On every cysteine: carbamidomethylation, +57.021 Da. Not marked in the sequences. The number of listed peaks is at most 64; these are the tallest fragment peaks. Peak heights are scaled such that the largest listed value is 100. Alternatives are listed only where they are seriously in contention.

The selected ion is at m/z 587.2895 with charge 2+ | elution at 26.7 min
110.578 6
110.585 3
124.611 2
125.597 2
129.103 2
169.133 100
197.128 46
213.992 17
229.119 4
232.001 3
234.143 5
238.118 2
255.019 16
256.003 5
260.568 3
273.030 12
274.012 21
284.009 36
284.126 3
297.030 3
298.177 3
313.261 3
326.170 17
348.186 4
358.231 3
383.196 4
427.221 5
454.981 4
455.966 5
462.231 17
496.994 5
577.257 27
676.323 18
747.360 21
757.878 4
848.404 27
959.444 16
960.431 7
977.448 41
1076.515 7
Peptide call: PVETAVDNNSK
Assignment confidence: very high, 99%
PTMs: none
Chemical formula: C48H80N14O20
Calculated monoisotopic mass: 1172.5673 Da
Precursor error: -2.5 ppm
Share of listed intensity explained: 69%
Bonds covered: 9 of 10
From protein: Anamorsin (CIAPIN1, Q6FI81)
Residues: 98-108
Precursor neutral mass: 1172.564 Da
Interpreted peaks: 129.10 is y1-18 | 169.13 is a2 | 197.13 is b2 | 229.12 is internal VE | 234.14 is y2 | 298.18 is a3 | 326.17 is b3 | 348.19 is y3 | 427.22 is b4 | 462.23 is y4 | 577.26 is y5 | 676.32 is y6 | 747.36 is y7 | 848.40 is y8 | 959.44 is y9-18 | 960.43 is y9-17 | 977.45 is y9 | 1076.52 is y10

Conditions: Sample origin: Homo sapiens. Precursor fragmentation: HCD.